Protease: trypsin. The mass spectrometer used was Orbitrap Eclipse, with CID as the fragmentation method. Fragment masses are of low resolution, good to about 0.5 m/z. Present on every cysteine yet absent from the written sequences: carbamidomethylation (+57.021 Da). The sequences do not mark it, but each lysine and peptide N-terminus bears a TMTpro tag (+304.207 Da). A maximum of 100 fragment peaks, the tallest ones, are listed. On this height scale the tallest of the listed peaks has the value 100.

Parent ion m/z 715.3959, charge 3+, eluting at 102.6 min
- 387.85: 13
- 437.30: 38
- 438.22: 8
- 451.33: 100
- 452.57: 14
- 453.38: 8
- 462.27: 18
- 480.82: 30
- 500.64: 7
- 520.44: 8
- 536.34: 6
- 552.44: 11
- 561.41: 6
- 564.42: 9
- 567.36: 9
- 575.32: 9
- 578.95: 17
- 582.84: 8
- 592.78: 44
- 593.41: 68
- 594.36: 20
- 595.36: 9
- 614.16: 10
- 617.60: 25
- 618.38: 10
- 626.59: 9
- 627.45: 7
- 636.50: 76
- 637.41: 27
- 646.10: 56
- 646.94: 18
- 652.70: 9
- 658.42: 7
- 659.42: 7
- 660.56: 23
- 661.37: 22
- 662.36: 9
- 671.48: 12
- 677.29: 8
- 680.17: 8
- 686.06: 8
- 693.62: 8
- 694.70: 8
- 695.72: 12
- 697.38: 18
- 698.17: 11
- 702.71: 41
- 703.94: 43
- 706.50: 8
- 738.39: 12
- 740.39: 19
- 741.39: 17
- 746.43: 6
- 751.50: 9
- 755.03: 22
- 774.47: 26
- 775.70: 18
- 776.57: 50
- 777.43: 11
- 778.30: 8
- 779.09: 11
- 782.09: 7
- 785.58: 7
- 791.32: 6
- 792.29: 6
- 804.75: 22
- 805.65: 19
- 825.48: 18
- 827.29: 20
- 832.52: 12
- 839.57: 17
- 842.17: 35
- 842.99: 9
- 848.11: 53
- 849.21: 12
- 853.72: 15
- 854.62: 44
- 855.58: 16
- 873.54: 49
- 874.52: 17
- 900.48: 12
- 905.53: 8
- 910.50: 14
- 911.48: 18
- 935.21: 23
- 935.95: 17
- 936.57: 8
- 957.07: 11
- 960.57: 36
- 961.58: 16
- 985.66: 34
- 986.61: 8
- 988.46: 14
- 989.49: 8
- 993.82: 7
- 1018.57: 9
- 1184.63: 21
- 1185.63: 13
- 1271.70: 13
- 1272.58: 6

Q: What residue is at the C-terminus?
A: Arginine, i.e. R.

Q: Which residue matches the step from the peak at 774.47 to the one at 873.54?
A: With a residue mass of 99.07, valine (V) matches the gap of 99.07.

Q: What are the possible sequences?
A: LQDLVSPVYSYLWTR
Confidence: very high

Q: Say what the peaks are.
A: {"y3 +WTR": 462.27, "y4 +L": 575.32, "y5 +Y": 738.39, "y6 +S": 825.48, "y7 +Y": 988.46, "y9 +PV": 1184.63, "y9^2+": 592.78, "y10 +S": 1271.70, "y10^2+": 636.50, "y11^2+ +V": 686.06, "b4": 774.47, "b5 +V": 873.54, "b5^2+": 437.30, "b6 +S": 960.57, "b6^2+": 480.82, "b8^2+ +PV": 578.95, "b9^2+ +Y": 660.56, "b10^2+ +S": 703.94, "b11^2+ +Y": 785.58, "b12^2+ +L": 842.17, "b13^2+ +W": 935.21, "b14^2+ +T": 985.66, "b7-H2O^2+": 520.44, "b11-H2O^2+": 776.57, "a4": 746.43, "b5 13C": 874.52, "b6 13C": 961.58, "y7 13C": 989.49, "y9 13C": 1185.63, "y10 13C": 1272.58}

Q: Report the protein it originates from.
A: Nondiscriminating glutamyl-tRNA synthetase EARS2, mitochondrial (EARS2, Q5JPH6), residues 413 to 427.

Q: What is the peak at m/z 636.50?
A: The ion at m/z 636.50 is y10^2+, corresponding to the last 10 residues (SPVYSYLWTR), charge 2+.

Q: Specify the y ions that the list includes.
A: y3, y4, y5, y6, y7, y9, y10 and y11.

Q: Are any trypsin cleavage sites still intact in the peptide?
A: No, none.